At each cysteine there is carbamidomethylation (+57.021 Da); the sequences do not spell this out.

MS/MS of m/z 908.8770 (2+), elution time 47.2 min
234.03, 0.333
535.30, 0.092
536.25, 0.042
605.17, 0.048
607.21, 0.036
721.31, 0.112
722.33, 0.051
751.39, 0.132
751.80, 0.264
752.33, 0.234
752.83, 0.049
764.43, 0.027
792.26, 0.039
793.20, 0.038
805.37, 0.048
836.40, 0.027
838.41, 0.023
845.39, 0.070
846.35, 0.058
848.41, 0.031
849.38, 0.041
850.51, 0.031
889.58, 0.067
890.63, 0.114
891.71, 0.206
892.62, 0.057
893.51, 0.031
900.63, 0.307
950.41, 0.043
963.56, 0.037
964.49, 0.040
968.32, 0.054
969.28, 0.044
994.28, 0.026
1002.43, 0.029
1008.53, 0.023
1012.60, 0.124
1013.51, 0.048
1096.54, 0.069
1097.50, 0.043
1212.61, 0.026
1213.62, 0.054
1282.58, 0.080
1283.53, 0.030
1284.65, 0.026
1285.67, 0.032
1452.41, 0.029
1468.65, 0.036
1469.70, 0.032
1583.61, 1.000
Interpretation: WECETVYKGEGEDSK (confidence 0.99)
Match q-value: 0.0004; Protein match: sulfate adenylyltransferase (dsmv_0589, S7UPF0); Position in protein: 127-141; Taxon: Desulfococcus multivorans; Precursor neutral mass: 1815.739 Da; Order not fixed by the main ion series: W1-E2, C3-E4, T5-V6, G9-E10, G11-E12, S14-K15
Identified fragments: 1583.61 b13 | 234.03 y2 | 751.80 y13(2+) | 1012.60 y9 | 721.31 y7 | 535.30 y5 | 1282.58 b10 | 1096.54 b8 | 968.32 b7 | 722.33 y7 13C | 1013.51 y9 13C | 605.17 b4 | 805.37 b6 | 1097.50 b8 13C | 950.41 b7-H2O | 536.25 y5 13C | 849.38 y8 | 1468.65 b12 | 1469.70 b12 13C | 1283.53 b10 13C | 1212.61 y11

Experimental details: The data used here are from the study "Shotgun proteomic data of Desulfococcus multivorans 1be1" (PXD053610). The sample was prepared from Desulfococcus multivorans DSM 2059. The peptides come from proteins digested with trypsin. Analysis was carried out on Bruker Daltonics amaZon series. Fragment m/z values are accurate only to about 0.5.